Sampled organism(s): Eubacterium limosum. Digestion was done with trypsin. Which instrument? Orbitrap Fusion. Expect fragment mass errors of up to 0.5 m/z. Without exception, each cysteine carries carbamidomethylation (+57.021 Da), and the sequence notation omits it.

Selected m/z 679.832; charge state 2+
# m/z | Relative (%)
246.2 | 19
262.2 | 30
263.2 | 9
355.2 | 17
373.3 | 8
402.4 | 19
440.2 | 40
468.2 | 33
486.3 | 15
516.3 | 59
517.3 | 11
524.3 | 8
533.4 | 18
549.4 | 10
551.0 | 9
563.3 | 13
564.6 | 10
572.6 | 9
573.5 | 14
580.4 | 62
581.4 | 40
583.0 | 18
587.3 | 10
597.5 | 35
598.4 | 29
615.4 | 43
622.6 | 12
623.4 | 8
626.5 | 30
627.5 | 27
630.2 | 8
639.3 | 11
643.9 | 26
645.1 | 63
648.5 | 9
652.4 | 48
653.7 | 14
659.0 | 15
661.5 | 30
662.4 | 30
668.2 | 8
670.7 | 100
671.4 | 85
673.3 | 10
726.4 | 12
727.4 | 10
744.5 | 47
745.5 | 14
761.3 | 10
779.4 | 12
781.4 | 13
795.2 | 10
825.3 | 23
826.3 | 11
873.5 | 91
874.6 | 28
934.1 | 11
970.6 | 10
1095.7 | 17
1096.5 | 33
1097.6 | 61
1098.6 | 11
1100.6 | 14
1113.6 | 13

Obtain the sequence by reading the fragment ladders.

In neutral form, the 2+ precursor at m/z 679.832 has a mass of 1357.649 Da.

Here is the y series, read from the C-terminus and starting from water plus a proton (19.018):
y2 246.2: +227.2 = a gap consistent with A + R, or K/Q + V, or L/I + N
y 402.4: +156.2 = a gap consistent with R, or G + V
y 516.3: +113.9 = N
y 615.4: +99.1 = V
y 744.5: +129.1 = E
y 873.5: +129.0 = E
y 1100.6: +227.1 = a gap consistent with A + R, or K/Q + V, or L/I + N
Delta (MH+ - last y): 258.1 = possibly E + E

Take a proton (1.007) as the start and read the b series from the N-terminus:
b 373.3: +372.3 = possibly W + W
b 486.3: +113.0 = L/I
b 1113.6: +627.3 = an unread stretch
Step from the last b ion to MH+ less water: 227.0 = a gap consistent with A + R, or K/Q + V, or L/I + N

Across the two ladders, b 373.3 to the complement of y 1100.6: 114.2 = N

Result: <258.1>NLEEVN<156.2><227.2>, incomplete where a mass is shown. Any L could be I.

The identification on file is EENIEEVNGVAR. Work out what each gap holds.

258.1 Da is EE, whose residues add up to 258.085.
156.2 Da is GV, whose residues add up to 156.090.
227.2 Da is AR, whose residues add up to 227.138.
Calculated mass 1357.647 Da; observed 1357.649 Da.

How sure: 0.99
Interpreted peaks: precursor-18^2 670.7, y8 873.5, y5 516.3, y7 744.5, y6 615.4, b10-17 1096.5, b4-18 468.2, y8 isotope 874.6, b7-18 825.3, y2 246.2, y4 402.4, b3-18 355.2, b4 486.3, y7 isotope 745.5, y10 1100.6, b10 1113.6, b6-18 726.4, y5 isotope 517.3, b7-18 isotope 826.3, a5 587.3, y10^2 551.0, b3 373.3